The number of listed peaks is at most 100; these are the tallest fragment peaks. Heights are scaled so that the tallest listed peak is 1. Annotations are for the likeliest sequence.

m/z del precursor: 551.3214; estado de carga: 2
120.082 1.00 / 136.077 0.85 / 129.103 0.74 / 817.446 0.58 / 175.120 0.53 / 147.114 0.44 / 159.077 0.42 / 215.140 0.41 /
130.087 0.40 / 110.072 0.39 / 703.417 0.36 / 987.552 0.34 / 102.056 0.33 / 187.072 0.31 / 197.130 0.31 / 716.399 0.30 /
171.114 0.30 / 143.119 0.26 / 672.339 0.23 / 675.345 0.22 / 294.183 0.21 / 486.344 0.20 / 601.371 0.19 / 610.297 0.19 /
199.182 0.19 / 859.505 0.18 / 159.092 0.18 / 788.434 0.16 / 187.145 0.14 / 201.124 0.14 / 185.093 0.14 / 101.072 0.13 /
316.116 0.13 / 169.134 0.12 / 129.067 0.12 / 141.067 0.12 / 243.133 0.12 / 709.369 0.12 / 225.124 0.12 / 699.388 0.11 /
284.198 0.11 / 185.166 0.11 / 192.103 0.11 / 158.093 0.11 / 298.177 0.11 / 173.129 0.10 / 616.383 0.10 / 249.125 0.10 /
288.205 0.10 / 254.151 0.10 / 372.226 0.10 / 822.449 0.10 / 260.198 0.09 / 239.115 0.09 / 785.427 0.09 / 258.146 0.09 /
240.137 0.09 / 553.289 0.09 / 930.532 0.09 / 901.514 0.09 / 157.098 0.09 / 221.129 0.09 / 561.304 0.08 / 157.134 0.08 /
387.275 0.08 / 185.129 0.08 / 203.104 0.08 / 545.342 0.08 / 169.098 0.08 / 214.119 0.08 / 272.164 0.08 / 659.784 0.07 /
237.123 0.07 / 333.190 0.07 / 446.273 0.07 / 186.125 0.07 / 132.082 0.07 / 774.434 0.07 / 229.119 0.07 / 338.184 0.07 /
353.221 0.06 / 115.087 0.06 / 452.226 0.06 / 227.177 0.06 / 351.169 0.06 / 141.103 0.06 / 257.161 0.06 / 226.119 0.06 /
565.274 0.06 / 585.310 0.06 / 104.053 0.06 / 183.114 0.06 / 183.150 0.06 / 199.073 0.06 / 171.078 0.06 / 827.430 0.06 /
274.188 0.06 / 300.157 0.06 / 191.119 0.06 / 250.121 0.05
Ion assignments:
y1+: 175.120
y3+: 333.190
y4+: 446.273
y5+: 545.342
y6+: 616.383
y7+: 703.417
y9+: 859.505
b2+: 243.133
b3+: 300.157
y1-NH3+: 158.093
b2-H2O+: 225.124
a1+: 102.056
a2+: 215.140
a3+: 272.164
Suggested sequence: ELGVSAVLTGR
Confidence: 95%
Modified residues: none
Calculated monoisotopic mass: 1100.6190 Da
Explained intensity: 16%
Bond coverage: 8 of 10
Source protein: phosphoadenylyl-sulfate reductase (thioredoxin) (MET16, Q5A0Z0)
Position in protein: 142-152
Observed mass: 1100.628 Da
Likely also present: LGLTDDVIVR (2+, m/z 550.82): b2+ 171.114, y2+ 274.188, b3+ 284.198, y3+ 387.275, y4+ 486.344, y5+ 601.371, y6+ 716.399, y7+ 817.446, y8+ 930.532, y9+ 987.552

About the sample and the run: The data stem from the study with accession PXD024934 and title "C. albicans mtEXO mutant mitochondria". The sample material stems from Candida albicans. The sample: material: isolated mitochondria; extract: FASP trypsin digest. The peptides result from digestion with trypsin. MS/MS on LTQ Orbitrap Elite, fragmentation by HCD.